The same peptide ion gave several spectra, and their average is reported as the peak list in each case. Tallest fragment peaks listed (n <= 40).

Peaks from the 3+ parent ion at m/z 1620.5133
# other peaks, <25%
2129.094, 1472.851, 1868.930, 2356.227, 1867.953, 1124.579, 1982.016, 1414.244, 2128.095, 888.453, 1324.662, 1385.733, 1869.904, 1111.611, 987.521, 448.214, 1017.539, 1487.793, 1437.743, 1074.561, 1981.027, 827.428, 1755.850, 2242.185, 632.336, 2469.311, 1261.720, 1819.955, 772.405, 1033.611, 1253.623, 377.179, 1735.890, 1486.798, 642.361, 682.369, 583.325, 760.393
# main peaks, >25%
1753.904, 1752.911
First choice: EQVLTHLDLN(+0.98)GIASKVEIAGPGFIN(+0.98)IFLDPAFLAEHVQQALASDR
Confidence: 90%
Runners-up: none in contention
Formula: C220H344N56O68
Matched intensity: 81%
Bonds covered: 19 of 44
From protein: Arginine--tRNA ligase (argS, P11875)
Location: 60-104
Species: Escherichia coli
Order taken from the database: E1-G11, I12-A19, P21-F23, N25-I26, P30-F32, A40-L41, S43-R45
Assignments: y16+i = 1753.904 | y16 = 1752.911 | y19+i = 2129.094 | y17+i = 1868.930 | y21 = 2356.227 | y17 = 1867.953 | y10 = 1124.579 | y18+i = 1982.016 | y26^2 = 1414.244 | y19 = 2128.095 | y8 = 888.453 | y12 = 1324.662 | y25^2 = 1385.733 | y17+2i = 1869.904 | y9 = 987.521 | y4 = 448.214 | b28-18^2 = 1487.793 | y13 = 1437.743 | y18 = 1981.027 | b42^2 = 2242.185 | y6 = 632.336 | y22 = 2469.311 | y34^2 = 1819.955 | y11 = 1253.623 | y3 = 377.179 | y16-17 = 1735.890 | y7 = 760.393

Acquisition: Organism of origin: Escherichia coli. Fragmentation | HCD.